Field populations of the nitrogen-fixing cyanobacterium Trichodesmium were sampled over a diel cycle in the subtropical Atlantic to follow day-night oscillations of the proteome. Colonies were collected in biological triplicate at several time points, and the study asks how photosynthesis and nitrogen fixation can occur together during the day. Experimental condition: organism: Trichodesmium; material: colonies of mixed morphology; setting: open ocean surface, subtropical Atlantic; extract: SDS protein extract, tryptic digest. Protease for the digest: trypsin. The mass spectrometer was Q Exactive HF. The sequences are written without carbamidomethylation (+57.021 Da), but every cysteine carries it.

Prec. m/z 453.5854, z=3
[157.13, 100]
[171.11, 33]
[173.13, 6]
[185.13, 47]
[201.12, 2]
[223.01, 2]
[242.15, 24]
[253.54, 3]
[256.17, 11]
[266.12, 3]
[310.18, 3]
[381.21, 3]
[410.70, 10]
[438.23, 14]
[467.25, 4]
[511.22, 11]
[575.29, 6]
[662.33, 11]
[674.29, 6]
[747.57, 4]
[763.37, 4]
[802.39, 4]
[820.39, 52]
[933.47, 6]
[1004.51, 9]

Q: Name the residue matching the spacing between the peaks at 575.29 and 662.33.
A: The interval measures 87.04 and matches serine (S), residue mass 87.03.

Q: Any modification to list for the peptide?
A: No modifications to list.

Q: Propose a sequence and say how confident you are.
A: ALAVAIGTSHGAYK, confident

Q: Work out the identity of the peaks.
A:
* 157.13 = a(2)
* 820.39 = y(8)
* 185.13 = b(2)
* 171.11 = internal AV
* 242.15 = internal AVA
* 438.23 = y(4)
* 256.17 = b(3)
* 662.33 = y(6)
* 410.70 = y(8)++
* 1004.51 = y(10)
* 933.47 = y(9)
* 575.29 = y(5)
* 763.37 = y(7)
* 467.25 = y(9)++
* 802.39 = y(8)-H2O
* 381.21 = y(3)
* 310.18 = y(2)
* 266.12 = internal HGA

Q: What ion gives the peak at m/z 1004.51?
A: m/z 1004.51, ion y(10), the last 10 residues (AIGTSHGAYK), charge 1+.

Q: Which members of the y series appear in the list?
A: y2, y3, y4, y5, y6, y7, y8, y9 and y10.